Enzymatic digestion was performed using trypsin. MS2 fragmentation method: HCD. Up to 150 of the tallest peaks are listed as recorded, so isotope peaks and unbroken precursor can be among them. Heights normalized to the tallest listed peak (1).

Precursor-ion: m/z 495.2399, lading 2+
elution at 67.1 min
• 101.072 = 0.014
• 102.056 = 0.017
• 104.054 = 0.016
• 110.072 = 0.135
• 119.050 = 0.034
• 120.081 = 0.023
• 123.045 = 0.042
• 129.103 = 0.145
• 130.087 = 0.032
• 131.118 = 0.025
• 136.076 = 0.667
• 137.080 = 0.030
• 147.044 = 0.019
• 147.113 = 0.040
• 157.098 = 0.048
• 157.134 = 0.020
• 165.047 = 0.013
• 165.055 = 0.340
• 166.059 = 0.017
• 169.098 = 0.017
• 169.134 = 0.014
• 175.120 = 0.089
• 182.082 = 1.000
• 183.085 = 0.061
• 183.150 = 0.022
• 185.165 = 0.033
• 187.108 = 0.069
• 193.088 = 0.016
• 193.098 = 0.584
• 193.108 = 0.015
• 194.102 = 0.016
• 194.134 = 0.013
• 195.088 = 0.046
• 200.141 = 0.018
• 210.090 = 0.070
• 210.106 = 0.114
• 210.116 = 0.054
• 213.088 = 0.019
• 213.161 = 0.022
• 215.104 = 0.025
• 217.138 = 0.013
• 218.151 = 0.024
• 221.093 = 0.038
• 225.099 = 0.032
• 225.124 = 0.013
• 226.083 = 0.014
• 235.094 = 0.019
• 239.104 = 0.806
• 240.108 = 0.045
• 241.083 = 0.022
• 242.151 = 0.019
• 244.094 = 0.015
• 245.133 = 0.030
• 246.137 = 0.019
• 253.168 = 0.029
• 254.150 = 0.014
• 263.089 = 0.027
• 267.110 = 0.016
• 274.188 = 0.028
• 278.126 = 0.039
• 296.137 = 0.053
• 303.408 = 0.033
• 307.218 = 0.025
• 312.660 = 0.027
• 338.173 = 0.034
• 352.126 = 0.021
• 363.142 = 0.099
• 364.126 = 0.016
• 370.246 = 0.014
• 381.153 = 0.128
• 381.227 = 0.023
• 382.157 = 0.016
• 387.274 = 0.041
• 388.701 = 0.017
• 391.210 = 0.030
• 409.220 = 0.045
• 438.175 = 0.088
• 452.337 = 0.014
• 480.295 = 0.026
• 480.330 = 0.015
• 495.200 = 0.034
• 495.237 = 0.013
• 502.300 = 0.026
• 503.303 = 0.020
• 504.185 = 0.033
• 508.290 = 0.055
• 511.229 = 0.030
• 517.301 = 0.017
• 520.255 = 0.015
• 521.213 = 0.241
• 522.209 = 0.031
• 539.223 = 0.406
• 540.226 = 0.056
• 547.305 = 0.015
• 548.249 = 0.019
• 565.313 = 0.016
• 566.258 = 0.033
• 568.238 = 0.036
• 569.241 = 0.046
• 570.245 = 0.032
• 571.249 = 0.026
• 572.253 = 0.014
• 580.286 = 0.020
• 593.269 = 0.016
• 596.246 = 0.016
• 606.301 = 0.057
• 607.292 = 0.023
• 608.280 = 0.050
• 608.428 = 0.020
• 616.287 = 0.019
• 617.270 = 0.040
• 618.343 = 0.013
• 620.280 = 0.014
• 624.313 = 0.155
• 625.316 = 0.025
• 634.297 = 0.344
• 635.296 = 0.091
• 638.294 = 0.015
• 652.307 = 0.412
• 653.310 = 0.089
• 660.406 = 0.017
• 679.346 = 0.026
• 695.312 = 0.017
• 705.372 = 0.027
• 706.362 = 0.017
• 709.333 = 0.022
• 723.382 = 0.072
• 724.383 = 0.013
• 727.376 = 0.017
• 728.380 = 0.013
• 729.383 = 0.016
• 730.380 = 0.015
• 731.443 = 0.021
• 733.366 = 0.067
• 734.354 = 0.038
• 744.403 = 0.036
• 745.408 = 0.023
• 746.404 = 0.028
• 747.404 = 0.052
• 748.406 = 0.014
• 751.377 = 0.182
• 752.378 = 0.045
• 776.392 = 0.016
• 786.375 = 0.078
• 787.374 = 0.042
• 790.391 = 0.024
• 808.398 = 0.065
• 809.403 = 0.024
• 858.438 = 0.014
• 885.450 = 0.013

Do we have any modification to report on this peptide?
No modification to report.

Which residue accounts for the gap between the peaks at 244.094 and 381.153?
Difference 137.059, in line with histidine (H) (residue mass 137.059).

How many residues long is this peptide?
The peptide is 9 residues long.

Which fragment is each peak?
182.08  y1
239.10  y2
338.17  y3
244.09  b2
381.15  b3
438.18  b4
539.22  b5
652.31  b6
751.38  b7
808.40  b8
221.09  y2-H2O
226.08  b2-H2O
363.14  b3-H2O
364.13  b3-NH3
521.21  b5-H2O
634.30  b6-H2O
733.37  b7-H2O
734.35  b7-NH3
790.39  b8-H2O
511.23  a5
624.31  a6
723.38  a7
495.24  p(2+)
129.10  internal-VG-CO
157.10  internal-VG
185.17  internal-IV-CO
195.09  internal-HG
213.16  internal-IV
267.11  internal-EH
278.13  internal-HGT-H2O
296.14  internal-HGT
409.22  internal-HGTI
102.06  E immonium
110.07  H immonium
136.08  Y immonium
137.08  Y immonium isotope
183.09  y1 isotope
240.11  y2 isotope
382.16  b3 isotope
540.23  b5 isotope
625.32  a6 isotope
635.30  b6-H2O isotope
653.31  b6 isotope
724.38  a7 isotope
752.38  b7 isotope
809.40  b8 isotope

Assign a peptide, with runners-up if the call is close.
NEHGTIVGY - firm, 99%

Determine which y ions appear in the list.
y1, y2 and y3.

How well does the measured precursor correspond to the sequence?
Error in ppm: +3.9 (calculated m/z 495.2380).

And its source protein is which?
Glutamate dehydrogenase, mitochondrial (Gdh, P54385), residues 344 to 352.